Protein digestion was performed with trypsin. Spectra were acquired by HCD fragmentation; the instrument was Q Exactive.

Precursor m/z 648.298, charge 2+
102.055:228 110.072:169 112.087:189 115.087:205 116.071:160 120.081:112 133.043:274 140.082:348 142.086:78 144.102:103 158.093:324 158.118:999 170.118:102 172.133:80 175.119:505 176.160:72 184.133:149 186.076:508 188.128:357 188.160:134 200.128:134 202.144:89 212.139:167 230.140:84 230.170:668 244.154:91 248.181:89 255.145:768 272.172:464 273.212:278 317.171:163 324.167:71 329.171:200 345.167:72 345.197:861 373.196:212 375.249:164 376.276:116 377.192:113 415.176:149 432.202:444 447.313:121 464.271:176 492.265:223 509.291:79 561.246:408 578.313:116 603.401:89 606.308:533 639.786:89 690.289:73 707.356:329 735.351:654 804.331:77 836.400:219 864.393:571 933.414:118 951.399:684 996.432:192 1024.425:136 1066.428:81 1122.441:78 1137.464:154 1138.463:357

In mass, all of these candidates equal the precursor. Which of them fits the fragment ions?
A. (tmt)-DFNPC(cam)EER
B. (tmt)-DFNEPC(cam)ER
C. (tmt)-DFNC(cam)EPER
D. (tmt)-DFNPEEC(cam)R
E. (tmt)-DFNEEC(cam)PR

Candidate E, (tmt)-DFNEEC(cam)PR.

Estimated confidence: 0.99
Annotation: 175.119: y1 +R; 272.172: y2 +P; 432.202: y3 +C(cam); 561.246: y4 +E; 690.289: y5 +E; 804.331: y6 +N; 951.399: y7 +F; 345.197: b1 +(tmt)-D; 492.265: b2 +F; 606.308: b3 +N; 735.351: b4 +E; 864.393: b5 +E; 1024.425: b6 +C(cam); 158.093: y1-NH3; 255.145: y2-NH3; 415.176: y3-NH3; 464.271: a2; 578.313: a3; 707.356: a4; 836.400: a5; 996.432: a6; 639.786: parent-NH3 2+; 102.055: Imm-E; 112.087: Imm-R-NH3; 120.081: Imm-F; 133.043: Imm-C(cam); 230.170: tag ion